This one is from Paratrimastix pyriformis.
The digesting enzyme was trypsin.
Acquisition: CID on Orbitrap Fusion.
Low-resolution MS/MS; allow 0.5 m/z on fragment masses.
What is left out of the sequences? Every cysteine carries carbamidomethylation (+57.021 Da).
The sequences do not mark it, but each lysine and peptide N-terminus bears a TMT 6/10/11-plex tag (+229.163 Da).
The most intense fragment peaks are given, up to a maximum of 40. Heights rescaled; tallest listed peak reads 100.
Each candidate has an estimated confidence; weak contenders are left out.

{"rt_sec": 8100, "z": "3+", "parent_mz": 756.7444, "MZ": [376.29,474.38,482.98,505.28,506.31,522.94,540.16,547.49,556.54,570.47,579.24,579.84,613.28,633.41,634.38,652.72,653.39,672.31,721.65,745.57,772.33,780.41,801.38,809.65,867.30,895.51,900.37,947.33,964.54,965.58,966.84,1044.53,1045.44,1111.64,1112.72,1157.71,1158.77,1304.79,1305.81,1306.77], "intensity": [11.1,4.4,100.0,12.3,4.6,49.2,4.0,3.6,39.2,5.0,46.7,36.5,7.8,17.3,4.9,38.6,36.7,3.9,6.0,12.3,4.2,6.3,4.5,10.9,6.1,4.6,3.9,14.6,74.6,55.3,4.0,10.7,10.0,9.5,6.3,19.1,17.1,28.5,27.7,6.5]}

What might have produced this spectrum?
ITVEENELFPSFQEK
Probability: 99%
Next best: none

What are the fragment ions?
376.29 -> y1, 505.28 -> y2, 633.41 -> y3, 780.41 -> y4, 964.54 -> y6, 482.98 -> y6^2, 1111.64 -> y7, 556.54 -> y7^2, 672.31 -> b4, 801.38 -> b5, 1044.53 -> b7, 522.94 -> b7^2, 1157.71 -> b8, 579.24 -> b8^2, 1304.79 -> b9, 652.72 -> b9^2, 947.33 -> b14^2, 547.49 -> y7-18^2, 570.47 -> b8-18^2, 809.65 -> b12-18^2, 506.31 -> y2 iso1, 634.38 -> y3 iso1, 965.58 -> y6 iso1, 1112.72 -> y7 iso1, 1158.77 -> b8 iso1, 1305.81 -> b9 iso1

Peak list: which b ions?
b4, b5, b7, b8, b9 and b14.

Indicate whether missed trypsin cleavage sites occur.
Count: 0.

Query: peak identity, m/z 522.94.
The peak at m/z 522.94 is the ion b7^2, which here means the first 7 residues (ITVEENE), charge 2+.